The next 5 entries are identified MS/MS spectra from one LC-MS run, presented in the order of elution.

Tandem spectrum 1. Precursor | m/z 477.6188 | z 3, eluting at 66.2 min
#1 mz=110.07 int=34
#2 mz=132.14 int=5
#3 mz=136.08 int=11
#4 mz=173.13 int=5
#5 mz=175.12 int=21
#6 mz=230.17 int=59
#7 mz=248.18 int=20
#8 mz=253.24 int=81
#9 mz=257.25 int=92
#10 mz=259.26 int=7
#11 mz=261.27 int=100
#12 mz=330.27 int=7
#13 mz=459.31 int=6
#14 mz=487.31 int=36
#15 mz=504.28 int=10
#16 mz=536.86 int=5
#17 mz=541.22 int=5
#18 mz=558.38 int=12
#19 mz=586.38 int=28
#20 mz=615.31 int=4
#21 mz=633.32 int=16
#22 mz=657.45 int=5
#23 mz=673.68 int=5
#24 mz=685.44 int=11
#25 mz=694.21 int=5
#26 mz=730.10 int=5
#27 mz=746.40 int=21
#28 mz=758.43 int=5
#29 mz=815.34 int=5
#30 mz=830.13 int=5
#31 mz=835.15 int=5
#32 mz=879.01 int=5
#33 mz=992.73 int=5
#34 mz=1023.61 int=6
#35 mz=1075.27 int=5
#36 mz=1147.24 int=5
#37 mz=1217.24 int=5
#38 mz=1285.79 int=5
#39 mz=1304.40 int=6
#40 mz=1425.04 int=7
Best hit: K[TMT6plex]EVVIEETVR - high, 95%
Fragment assignments:
#1 mz=110.07 int=34 [?]
#2 mz=132.14 int=5 [?]
#3 mz=136.08 int=11 [?]
#4 mz=173.13 int=5 [?]
#5 mz=175.12 int=21 [y1]
#6 mz=230.17 int=59 [tag ion]
#7 mz=248.18 int=20 [?]
#8 mz=253.24 int=81 [?]
#9 mz=257.25 int=92 [?]
#10 mz=259.26 int=7 [?]
#11 mz=261.27 int=100 [?]
#12 mz=330.27 int=7 [a1]
#13 mz=459.31 int=6 [a2]
#14 mz=487.31 int=36 [b2]
#15 mz=504.28 int=10 [y4]
#16 mz=536.86 int=5 [?]
#17 mz=541.22 int=5 [?]
#18 mz=558.38 int=12 [a3]
#19 mz=586.38 int=28 [b3]
#20 mz=615.31 int=4 [y5-18]
#21 mz=633.32 int=16 [y5]
#22 mz=657.45 int=5 [a4]
#23 mz=673.68 int=5 [?]
#24 mz=685.44 int=11 [b4]
#25 mz=694.21 int=5 [?]
#26 mz=730.10 int=5 [?]
#27 mz=746.40 int=21 [y6]
#28 mz=758.43 int=5 [?]
#29 mz=815.34 int=5 [?]
#30 mz=830.13 int=5 [?]
#31 mz=835.15 int=5 [?]
#32 mz=879.01 int=5 [?]
#33 mz=992.73 int=5 [?]
#34 mz=1023.61 int=6 [?]
#35 mz=1075.27 int=5 [?]
#36 mz=1147.24 int=5 [?]
#37 mz=1217.24 int=5 [?]
#38 mz=1285.79 int=5 [?]
#39 mz=1304.40 int=6 [?]
#40 mz=1425.04 int=7 [?]

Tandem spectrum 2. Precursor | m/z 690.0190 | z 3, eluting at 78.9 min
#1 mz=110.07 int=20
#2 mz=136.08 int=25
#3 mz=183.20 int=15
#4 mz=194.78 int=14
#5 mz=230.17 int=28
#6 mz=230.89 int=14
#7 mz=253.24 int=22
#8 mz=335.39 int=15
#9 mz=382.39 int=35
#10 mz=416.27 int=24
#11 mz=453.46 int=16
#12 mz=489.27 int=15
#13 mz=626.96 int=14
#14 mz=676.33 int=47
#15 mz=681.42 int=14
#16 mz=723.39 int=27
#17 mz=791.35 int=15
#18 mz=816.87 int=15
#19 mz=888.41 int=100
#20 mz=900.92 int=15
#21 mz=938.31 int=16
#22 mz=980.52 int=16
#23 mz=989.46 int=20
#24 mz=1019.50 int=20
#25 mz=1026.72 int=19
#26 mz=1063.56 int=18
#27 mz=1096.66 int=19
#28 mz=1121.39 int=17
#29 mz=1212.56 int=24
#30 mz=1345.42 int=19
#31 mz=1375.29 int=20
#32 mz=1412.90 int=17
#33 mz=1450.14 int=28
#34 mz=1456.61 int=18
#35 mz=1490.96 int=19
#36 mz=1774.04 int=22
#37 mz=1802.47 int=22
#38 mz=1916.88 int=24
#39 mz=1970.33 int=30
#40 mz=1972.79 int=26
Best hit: SDYK[TMT6plex]ASVTVPDSTSPER - high, 85%
Fragment assignments:
#1 mz=110.07 int=20 [?]
#2 mz=136.08 int=25 [imm. Y]
#3 mz=183.20 int=15 [?]
#4 mz=194.78 int=14 [?]
#5 mz=230.17 int=28 [tag ion]
#6 mz=230.89 int=14 [?]
#7 mz=253.24 int=22 [?]
#8 mz=335.39 int=15 [?]
#9 mz=382.39 int=35 [?]
#10 mz=416.27 int=24 [?]
#11 mz=453.46 int=16 [?]
#12 mz=489.27 int=15 [?]
#13 mz=626.96 int=14 [?]
#14 mz=676.33 int=47 [y6]
#15 mz=681.42 int=14 [?]
#16 mz=723.39 int=27 [b4]
#17 mz=791.35 int=15 [y7]
#18 mz=816.87 int=15 [?]
#19 mz=888.41 int=100 [y8]
#20 mz=900.92 int=15 [?]
#21 mz=938.31 int=16 [?]
#22 mz=980.52 int=16 [b7]
#23 mz=989.46 int=20 [?]
#24 mz=1019.50 int=20 [?]
#25 mz=1026.72 int=19 [?]
#26 mz=1063.56 int=18 [b8-18]
#27 mz=1096.66 int=19 [?]
#28 mz=1121.39 int=17 [?]
#29 mz=1212.56 int=24 [?]
#30 mz=1345.42 int=19 [?]
#31 mz=1375.29 int=20 [?]
#32 mz=1412.90 int=17 [?]
#33 mz=1450.14 int=28 [?]
#34 mz=1456.61 int=18 [?]
#35 mz=1490.96 int=19 [?]
#36 mz=1774.04 int=22 [?]
#37 mz=1802.47 int=22 [?]
#38 mz=1916.88 int=24 [?]
#39 mz=1970.33 int=30 [?]
#40 mz=1972.79 int=26 [?]

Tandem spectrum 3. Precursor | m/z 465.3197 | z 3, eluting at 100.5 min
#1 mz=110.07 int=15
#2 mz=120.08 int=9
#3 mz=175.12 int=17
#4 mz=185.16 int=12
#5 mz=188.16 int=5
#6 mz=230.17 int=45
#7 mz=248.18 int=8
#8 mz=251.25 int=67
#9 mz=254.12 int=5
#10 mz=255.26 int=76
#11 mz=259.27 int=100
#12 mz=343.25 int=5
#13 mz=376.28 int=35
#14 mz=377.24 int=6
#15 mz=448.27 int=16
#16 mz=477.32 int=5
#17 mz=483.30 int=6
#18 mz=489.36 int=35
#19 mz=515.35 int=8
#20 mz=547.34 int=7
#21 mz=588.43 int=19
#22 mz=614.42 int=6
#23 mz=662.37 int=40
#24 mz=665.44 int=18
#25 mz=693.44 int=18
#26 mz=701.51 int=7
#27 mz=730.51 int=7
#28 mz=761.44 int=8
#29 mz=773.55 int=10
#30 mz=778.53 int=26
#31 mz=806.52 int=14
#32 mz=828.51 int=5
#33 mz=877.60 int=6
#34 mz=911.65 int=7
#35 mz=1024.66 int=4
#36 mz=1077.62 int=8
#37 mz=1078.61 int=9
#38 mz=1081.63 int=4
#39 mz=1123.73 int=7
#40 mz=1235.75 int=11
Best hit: IVNRPLLVLK[TMT6plex] - very high, 99%
Fragment assignments:
#1 mz=110.07 int=15 [?]
#2 mz=120.08 int=9 [?]
#3 mz=175.12 int=17 [?]
#4 mz=185.16 int=12 [a2]
#5 mz=188.16 int=5 [?]
#6 mz=230.17 int=45 [tag ion]
#7 mz=248.18 int=8 [?]
#8 mz=251.25 int=67 [?]
#9 mz=254.12 int=5 [?]
#10 mz=255.26 int=76 [?]
#11 mz=259.27 int=100 [?]
#12 mz=343.25 int=5 [?]
#13 mz=376.28 int=35 [y1]
#14 mz=377.24 int=6 [?]
#15 mz=448.27 int=16 [?]
#16 mz=477.32 int=5 [?]
#17 mz=483.30 int=6 [b4]
#18 mz=489.36 int=35 [y2]
#19 mz=515.35 int=8 [?]
#20 mz=547.34 int=7 [?]
#21 mz=588.43 int=19 [y3]
#22 mz=614.42 int=6 [?]
#23 mz=662.37 int=40 [?]
#24 mz=665.44 int=18 [a6]
#25 mz=693.44 int=18 [b6]
#26 mz=701.51 int=7 [y4]
#27 mz=730.51 int=7 [?]
#28 mz=761.44 int=8 [?]
#29 mz=773.55 int=10 [?]
#30 mz=778.53 int=26 [a7]
#31 mz=806.52 int=14 [b7]
#32 mz=828.51 int=5 [?]
#33 mz=877.60 int=6 [?]
#34 mz=911.65 int=7 [y6]
#35 mz=1024.66 int=4 [?]
#36 mz=1077.62 int=8 [?]
#37 mz=1078.61 int=9 [?]
#38 mz=1081.63 int=4 [?]
#39 mz=1123.73 int=7 [?]
#40 mz=1235.75 int=11 [?]

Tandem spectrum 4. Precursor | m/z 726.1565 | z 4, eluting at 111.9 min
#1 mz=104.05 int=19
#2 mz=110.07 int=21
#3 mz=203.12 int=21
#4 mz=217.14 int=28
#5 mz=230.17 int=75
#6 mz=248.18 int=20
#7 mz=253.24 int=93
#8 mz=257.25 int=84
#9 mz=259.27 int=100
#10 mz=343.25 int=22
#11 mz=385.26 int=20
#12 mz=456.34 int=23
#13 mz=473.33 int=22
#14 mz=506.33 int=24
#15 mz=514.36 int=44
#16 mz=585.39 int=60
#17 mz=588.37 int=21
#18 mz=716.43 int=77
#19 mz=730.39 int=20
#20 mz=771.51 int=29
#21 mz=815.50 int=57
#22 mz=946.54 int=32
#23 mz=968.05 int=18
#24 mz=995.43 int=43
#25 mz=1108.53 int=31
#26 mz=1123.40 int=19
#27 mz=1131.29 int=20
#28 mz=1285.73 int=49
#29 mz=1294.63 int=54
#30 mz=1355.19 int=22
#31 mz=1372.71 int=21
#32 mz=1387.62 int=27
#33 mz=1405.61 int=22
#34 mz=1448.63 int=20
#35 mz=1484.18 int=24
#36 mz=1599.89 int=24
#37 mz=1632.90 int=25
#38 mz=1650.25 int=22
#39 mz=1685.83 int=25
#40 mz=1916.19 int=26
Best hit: AGVK[TMT6plex]MVMIQDSNIQTANEK[TMT6plex]PLR - high, 90%
Fragment assignments:
#1 mz=104.05 int=19 [imm. M]
#2 mz=110.07 int=21 [?]
#3 mz=203.12 int=21 [?]
#4 mz=217.14 int=28 [?]
#5 mz=230.17 int=75 [tag ion]
#6 mz=248.18 int=20 [?]
#7 mz=253.24 int=93 [?]
#8 mz=257.25 int=84 [?]
#9 mz=259.27 int=100 [?]
#10 mz=343.25 int=22 [?]
#11 mz=385.26 int=20 [y3]
#12 mz=456.34 int=23 [?]
#13 mz=473.33 int=22 [?]
#14 mz=506.33 int=24 [?]
#15 mz=514.36 int=44 [int GVK[TMT6plex]]
#16 mz=585.39 int=60 [b4]
#17 mz=588.37 int=21 [int VK[TMT6plex]M]
#18 mz=716.43 int=77 [b5]
#19 mz=730.39 int=20 [?]
#20 mz=771.51 int=29 [?]
#21 mz=815.50 int=57 [b6]
#22 mz=946.54 int=32 [b7]
#23 mz=968.05 int=18 [?]
#24 mz=995.43 int=43 [?]
#25 mz=1108.53 int=31 [?]
#26 mz=1123.40 int=19 [?]
#27 mz=1131.29 int=20 [?]
#28 mz=1285.73 int=49 [y9]
#29 mz=1294.63 int=54 [?]
#30 mz=1355.19 int=22 [?]
#31 mz=1372.71 int=21 [b11-17]
#32 mz=1387.62 int=27 [?]
#33 mz=1405.61 int=22 [?]
#34 mz=1448.63 int=20 [?]
#35 mz=1484.18 int=24 [?]
#36 mz=1599.89 int=24 [y12]
#37 mz=1632.90 int=25 [?]
#38 mz=1650.25 int=22 [?]
#39 mz=1685.83 int=25 [?]
#40 mz=1916.19 int=26 [?]

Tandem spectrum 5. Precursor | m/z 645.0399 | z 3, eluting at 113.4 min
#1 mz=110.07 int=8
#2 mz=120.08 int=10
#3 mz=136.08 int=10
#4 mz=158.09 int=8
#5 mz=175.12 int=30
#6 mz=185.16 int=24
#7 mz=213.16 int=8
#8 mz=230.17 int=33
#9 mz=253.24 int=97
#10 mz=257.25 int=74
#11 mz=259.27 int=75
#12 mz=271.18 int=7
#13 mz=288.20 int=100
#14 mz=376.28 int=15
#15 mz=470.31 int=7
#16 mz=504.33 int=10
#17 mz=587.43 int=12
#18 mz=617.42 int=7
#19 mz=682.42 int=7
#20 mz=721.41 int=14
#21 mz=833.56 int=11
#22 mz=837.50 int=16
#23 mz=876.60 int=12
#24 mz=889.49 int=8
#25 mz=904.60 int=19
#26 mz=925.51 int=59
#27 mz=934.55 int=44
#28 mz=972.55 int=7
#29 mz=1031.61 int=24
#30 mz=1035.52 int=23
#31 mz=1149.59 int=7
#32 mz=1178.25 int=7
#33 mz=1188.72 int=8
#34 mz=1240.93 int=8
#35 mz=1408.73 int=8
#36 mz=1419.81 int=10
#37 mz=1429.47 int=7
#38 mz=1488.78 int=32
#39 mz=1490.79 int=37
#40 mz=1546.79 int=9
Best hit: LVREIAQDFK[TMT6plex]TDLR - high, 85%
Fragment assignments:
#1 mz=110.07 int=8 [?]
#2 mz=120.08 int=10 [imm. F]
#3 mz=136.08 int=10 [?]
#4 mz=158.09 int=8 [y1-17]
#5 mz=175.12 int=30 [y1]
#6 mz=185.16 int=24 [a2]
#7 mz=213.16 int=8 [b2]
#8 mz=230.17 int=33 [tag ion]
#9 mz=253.24 int=97 [?]
#10 mz=257.25 int=74 [?]
#11 mz=259.27 int=75 [?]
#12 mz=271.18 int=7 [y2-17]
#13 mz=288.20 int=100 [y2]
#14 mz=376.28 int=15 [?]
#15 mz=470.31 int=7 [?]
#16 mz=504.33 int=10 [?]
#17 mz=587.43 int=12 [?]
#18 mz=617.42 int=7 [?]
#19 mz=682.42 int=7 [b6]
#20 mz=721.41 int=14 [int DFK[TMT6plex]T]
#21 mz=833.56 int=11 [?]
#22 mz=837.50 int=16 [?]
#23 mz=876.60 int=12 [?]
#24 mz=889.49 int=8 [?]
#25 mz=904.60 int=19 [?]
#26 mz=925.51 int=59 [b8]
#27 mz=934.55 int=44 [?]
#28 mz=972.55 int=7 [?]
#29 mz=1031.61 int=24 [?]
#30 mz=1035.52 int=23 [?]
#31 mz=1149.59 int=7 [?]
#32 mz=1178.25 int=7 [?]
#33 mz=1188.72 int=8 [?]
#34 mz=1240.93 int=8 [?]
#35 mz=1408.73 int=8 [?]
#36 mz=1419.81 int=10 [?]
#37 mz=1429.47 int=7 [?]
#38 mz=1488.78 int=32 [?]
#39 mz=1490.79 int=37 [?]
#40 mz=1546.79 int=9 [?]

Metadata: The sample is from Mytilus galloprovincialis. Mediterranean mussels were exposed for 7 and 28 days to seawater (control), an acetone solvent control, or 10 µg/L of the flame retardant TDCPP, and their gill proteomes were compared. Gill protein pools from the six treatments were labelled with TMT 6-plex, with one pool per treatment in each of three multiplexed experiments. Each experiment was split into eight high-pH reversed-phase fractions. Sample conditions: run type: fraction series; material: gills; mixed conditions: control, solvent control (acetone) and TDCPP 10 µg/L at 7 and 28 days; extract: high pH reversed-phase peptide fraction; fraction: fraction 8. Cleaved with trypsin. Analysis was carried out on LTQ Orbitrap Elite.